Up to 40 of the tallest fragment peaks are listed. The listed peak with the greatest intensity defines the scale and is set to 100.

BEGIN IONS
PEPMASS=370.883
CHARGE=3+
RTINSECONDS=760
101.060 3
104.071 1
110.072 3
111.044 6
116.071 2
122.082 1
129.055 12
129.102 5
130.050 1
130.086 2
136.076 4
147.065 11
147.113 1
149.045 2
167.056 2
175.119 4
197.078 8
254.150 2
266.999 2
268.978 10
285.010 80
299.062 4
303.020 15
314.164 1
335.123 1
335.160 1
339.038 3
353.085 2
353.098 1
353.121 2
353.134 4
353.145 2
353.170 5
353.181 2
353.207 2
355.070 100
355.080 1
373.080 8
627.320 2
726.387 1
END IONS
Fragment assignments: 175.119 = y1 +R, 627.320 = y4 +HK[+58.0055]E, 314.164 = y4 2+, 726.387 = y5 +V, 254.150 = b3-H2O, 110.072 = imm. H
Best hit: IGTIVHK[+58.0055]ER (confidence 30%)

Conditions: The sample: material: painting ground layer (canvas). Protease: trypsin. Spectra were acquired by HCD fragmentation; the instrument was Q Exactive HF.